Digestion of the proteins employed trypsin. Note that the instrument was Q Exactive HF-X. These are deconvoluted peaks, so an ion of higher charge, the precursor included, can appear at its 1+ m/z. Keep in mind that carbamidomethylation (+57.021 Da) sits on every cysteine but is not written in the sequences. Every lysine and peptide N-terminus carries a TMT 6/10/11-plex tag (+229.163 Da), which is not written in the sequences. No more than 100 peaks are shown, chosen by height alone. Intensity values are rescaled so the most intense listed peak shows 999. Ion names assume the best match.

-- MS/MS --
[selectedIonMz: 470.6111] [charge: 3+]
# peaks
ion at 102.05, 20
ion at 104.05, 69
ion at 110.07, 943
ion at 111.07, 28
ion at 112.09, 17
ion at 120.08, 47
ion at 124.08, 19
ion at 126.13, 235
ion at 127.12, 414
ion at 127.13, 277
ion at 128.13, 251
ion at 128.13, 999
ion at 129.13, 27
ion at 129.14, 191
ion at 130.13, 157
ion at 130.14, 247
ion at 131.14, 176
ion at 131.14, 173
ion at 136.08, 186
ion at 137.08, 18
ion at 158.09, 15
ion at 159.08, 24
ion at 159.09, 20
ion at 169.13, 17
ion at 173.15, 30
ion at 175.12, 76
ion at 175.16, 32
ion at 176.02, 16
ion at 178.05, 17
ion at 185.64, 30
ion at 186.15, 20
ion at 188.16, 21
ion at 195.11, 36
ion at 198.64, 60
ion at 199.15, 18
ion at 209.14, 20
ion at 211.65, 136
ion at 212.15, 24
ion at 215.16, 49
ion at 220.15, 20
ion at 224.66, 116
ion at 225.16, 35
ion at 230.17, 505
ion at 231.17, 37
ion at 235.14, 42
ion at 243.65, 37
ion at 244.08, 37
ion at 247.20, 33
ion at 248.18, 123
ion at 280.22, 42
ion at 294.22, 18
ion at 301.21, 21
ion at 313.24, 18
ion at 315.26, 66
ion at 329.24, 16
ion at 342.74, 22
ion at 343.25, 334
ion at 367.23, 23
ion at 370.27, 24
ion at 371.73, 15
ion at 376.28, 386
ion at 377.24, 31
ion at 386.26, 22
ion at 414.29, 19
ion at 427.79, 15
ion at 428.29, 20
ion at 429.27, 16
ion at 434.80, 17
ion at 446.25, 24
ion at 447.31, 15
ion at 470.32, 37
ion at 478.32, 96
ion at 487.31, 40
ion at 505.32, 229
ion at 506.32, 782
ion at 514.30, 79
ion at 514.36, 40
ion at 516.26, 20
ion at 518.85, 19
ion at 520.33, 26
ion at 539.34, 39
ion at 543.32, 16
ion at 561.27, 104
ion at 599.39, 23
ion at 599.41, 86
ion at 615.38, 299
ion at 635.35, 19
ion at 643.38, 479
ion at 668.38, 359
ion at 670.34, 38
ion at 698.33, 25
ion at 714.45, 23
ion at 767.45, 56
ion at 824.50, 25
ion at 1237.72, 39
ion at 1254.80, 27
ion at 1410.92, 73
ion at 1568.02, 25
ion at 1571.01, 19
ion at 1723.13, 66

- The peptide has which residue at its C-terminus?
  It is lysine (K).

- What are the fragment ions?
  y1	376.28
y2	505.32
y3	668.38
y4	767.45
b1	343.25
b2	506.32
b3	643.38
b4^2	371.73
y2-H2O	487.31
a1	315.26
a2	478.32
a3	615.38
imm. E	102.05
imm. H	110.07
imm. Y	136.08
intact tag	230.17
tag reporter	126.13
tag reporter	127.12
tag reporter	127.13
tag reporter	128.13
tag reporter	128.13
tag reporter	129.13
tag reporter	129.14
tag reporter	130.13
tag reporter	130.14
tag reporter	131.14
tag reporter	131.14
imm. H M+1	111.07
imm. Y M+1	137.08
intact tag M+1	231.17

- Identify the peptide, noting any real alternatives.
  - LYHVYEK, 0.99

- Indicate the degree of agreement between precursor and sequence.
  Error in ppm: -0.4 (calculated m/z 470.6113).

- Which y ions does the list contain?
  y1, y2, y3 and y4.

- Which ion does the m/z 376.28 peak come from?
  m/z: 376.28 | Ion: y1 | Description: the last residue (K), charge 1+